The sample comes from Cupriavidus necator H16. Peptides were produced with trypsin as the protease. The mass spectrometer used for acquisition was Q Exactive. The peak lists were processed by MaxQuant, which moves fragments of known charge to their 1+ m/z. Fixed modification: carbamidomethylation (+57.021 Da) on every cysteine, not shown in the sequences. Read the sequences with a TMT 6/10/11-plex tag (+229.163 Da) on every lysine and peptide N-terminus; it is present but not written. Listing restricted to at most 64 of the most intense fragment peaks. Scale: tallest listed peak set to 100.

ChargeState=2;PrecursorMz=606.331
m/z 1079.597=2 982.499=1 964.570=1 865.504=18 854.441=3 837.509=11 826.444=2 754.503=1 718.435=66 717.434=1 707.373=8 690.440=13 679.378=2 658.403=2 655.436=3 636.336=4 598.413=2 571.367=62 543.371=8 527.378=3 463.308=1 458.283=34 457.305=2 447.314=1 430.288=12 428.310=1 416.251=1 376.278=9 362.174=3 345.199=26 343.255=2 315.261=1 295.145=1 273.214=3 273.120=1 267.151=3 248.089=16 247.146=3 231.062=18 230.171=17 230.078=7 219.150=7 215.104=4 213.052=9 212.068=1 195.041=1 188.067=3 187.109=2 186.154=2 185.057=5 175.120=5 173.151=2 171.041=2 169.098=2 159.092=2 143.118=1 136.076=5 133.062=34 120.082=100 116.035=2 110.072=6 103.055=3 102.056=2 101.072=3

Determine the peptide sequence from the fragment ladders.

Neutral mass 1210.647 Da (precursor m/z 606.331, 2+).

b series, N-terminal residue first, counted from a proton (1.007):
b1 345.199: +344.192 = D with the terminal +229.16
b2 458.283: +113.084 = L/I
b3 571.367: +113.084 = L/I
b4 718.435: +147.068 = F
b5 865.504: +147.069 = F
b6 964.570: +99.066 = V
b7 1079.597: +115.027 = D
Spacing between the final b ion and MH+ minus water: 114.05 = N

The matched peptide reads DILFFVDN and has a calculated mass of 1210.644 Da. The masses do not tell L from I, so that choice is not read from the ladders.

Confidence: 0.99
Peaks accounted for: 133.062 = y1, 248.089 = y2, 345.199 = b1, 458.283 = b2, 571.367 = b3, 718.435 = b4, 865.504 = b5, 964.570 = b6, 1079.597 = b7, 116.035 = y1-17, 230.078 = y2-18, 231.062 = y2-17, 430.288 = a2, 543.371 = a3, 690.440 = a4, 837.509 = a5, 187.109 = VD-28 internal, 215.104 = VD internal, 219.150 = FV-28 internal, 247.146 = FV internal, 267.151 = FF-28 internal, 295.145 = FF internal, 362.174 = FVD internal, 120.082 = immonium F, 230.171 = whole tag